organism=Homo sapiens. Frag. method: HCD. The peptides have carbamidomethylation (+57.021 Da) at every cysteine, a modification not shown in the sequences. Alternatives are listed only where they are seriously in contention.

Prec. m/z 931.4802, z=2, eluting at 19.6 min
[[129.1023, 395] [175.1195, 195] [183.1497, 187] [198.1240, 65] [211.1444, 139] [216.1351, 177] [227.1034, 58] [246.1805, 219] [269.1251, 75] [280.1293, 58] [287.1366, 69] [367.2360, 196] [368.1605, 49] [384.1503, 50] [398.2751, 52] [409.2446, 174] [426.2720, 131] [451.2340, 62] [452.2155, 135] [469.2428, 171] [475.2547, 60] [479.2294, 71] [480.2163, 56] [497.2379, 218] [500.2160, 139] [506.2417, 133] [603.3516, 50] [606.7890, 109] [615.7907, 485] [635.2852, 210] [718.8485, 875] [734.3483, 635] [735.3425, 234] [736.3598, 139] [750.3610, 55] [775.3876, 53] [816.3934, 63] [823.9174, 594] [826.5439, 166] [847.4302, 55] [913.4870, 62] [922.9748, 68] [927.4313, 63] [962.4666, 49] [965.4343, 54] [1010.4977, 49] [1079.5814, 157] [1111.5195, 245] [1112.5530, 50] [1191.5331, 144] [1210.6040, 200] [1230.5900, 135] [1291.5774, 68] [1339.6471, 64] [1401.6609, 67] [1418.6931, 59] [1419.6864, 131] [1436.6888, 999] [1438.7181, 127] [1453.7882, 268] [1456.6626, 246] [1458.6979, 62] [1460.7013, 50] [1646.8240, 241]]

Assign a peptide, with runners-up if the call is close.
SKPLPEVTDEYKNDVK, 99%

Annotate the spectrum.
y2 (246.1805), y4 (475.2547), y5 (603.3516), y8 (1010.4977), y9 (1111.5195), y10 (1210.6040), y11 (1339.6471), y12 (1436.6888), y12²⁺ (718.8485), y13²⁺ (775.3876), y14 (1646.8240), y14²⁺ (823.9174), b2 (216.1351), b4 (426.2720), y1-H2O (129.1023), y8-NH3²⁺ (497.2379), y12-H2O (1418.6931), y12-NH3 (1419.6864), b2-H2O (198.1240), b4-NH3 (409.2446), a4 (398.2751), precursor-NH3²⁺ (922.9748), internal-PL-CO (183.1497), internal-PL (211.1444), internal-PE (227.1034)

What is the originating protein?
Lupus La protein (SSB, P05455), residues 94 to 109.